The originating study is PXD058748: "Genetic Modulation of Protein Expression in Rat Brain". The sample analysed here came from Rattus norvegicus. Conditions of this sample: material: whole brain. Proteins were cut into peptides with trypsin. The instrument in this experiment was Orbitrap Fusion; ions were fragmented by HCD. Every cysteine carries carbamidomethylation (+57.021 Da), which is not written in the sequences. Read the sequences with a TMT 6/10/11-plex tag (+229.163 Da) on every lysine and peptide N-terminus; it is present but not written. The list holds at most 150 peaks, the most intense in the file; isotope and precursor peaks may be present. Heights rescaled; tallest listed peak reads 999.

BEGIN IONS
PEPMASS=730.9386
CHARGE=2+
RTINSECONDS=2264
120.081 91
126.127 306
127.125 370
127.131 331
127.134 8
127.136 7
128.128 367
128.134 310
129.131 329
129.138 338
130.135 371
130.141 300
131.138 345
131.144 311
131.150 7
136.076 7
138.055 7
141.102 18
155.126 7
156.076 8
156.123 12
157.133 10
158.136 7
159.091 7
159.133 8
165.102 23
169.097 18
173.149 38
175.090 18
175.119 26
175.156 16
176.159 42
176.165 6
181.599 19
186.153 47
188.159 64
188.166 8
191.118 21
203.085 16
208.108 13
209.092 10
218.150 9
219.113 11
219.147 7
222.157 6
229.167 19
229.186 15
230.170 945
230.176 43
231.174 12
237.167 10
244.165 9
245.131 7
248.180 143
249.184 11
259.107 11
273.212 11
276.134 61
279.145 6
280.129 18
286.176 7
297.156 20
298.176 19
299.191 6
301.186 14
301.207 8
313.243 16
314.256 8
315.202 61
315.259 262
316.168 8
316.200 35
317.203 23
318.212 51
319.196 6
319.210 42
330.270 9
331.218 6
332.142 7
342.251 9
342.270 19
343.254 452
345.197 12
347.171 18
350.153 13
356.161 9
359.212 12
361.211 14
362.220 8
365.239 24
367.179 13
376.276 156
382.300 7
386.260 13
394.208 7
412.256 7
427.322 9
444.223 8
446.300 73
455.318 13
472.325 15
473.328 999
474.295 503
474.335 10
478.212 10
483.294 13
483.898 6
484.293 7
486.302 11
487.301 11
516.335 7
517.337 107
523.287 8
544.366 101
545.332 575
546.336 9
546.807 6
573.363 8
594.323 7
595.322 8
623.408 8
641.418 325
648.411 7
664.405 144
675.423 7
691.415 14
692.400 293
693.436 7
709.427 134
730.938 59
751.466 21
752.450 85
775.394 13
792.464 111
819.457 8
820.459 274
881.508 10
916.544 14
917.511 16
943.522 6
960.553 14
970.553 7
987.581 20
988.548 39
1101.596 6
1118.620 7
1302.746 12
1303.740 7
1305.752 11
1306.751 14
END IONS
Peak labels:
376.276 y1 +K
473.328 y2 +P
544.366 y3 +A
641.418 y4 +P
916.544 y6 +FQ
987.581 y7 +A
1118.620 y8 +M
343.254 b1 +L
474.295 b2 +M
545.332 b3 +A
692.400 b4 +F
820.459 b5 +Q
917.511 b6 +P
988.548 b7 +A
455.318 y2-18
623.408 y4-18
752.450 y5-17
1101.596 y8-17
315.259 a1
446.300 a2
517.337 a3
664.405 a4
792.464 a5
960.553 a7
730.938 precursor^2
141.102 int PA-28
169.097 int PA
175.090 int MA-28
191.118 int AF-28
203.085 int MA
219.113 int AF
276.134 int FQ
297.156 int QPA
347.171 int AFQ
350.153 int MAF
394.208 int QPAP
444.223 int AFQP
478.212 int MAFQ
120.081 imm F
230.170 whole tag
126.127 reporter
127.125 reporter
127.131 reporter
127.134 reporter
127.136 reporter
128.128 reporter
128.134 reporter
129.131 reporter
129.138 reporter
130.135 reporter
130.141 reporter
131.138 reporter
131.144 reporter
131.150 reporter
231.174 whole tag isotope
474.335 y2 isotope
546.336 b3 isotope
Likeliest peptide: LMAFQPAPK
How sure: high
Matched intensity: 86%
Bond coverage: 8 of 8
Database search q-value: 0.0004